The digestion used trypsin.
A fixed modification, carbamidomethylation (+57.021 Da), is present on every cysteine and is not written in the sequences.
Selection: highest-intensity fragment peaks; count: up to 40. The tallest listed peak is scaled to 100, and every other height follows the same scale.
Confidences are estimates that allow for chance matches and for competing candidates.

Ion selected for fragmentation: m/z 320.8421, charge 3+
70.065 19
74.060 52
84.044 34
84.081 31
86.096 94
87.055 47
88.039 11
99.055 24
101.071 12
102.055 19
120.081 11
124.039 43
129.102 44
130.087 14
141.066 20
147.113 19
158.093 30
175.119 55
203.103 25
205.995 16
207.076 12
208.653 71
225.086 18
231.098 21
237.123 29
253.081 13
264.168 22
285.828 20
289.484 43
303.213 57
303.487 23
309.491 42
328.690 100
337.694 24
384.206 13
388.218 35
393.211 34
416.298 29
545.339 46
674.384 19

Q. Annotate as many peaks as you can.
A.
* 175.12 = y1 +R
* 303.21 = y2 +K
* 416.30 = y3 +I
* 208.65 = y3++
* 545.34 = y4 +E
* 674.38 = y5 +E
* 337.69 = y5++
* 388.22 = y6++ +T
* 264.17 = y4-H2O++
* 328.69 = y5-H2O++
* 87.06 = a1
* 158.09 = a2
* 203.10 = int. TE-CO
* 231.10 = int. TE
* 74.06 = immonium T
* 84.04 = immonium E-H2O
* 84.08 = immonium K-NH3
* 86.10 = immonium L/I
* 102.06 = immonium E

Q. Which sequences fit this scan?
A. NATEEIKR
Posterior probability: 0.99

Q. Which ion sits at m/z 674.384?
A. You are looking at y5 at m/z 674.384, which corresponds to the last 5 residues (EEIKR), charge 1+.

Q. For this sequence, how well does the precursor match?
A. theoretical_mz=320.8418; error=+0.9 ppm.

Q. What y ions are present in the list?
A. y1, y2, y3, y4, y5 and y6.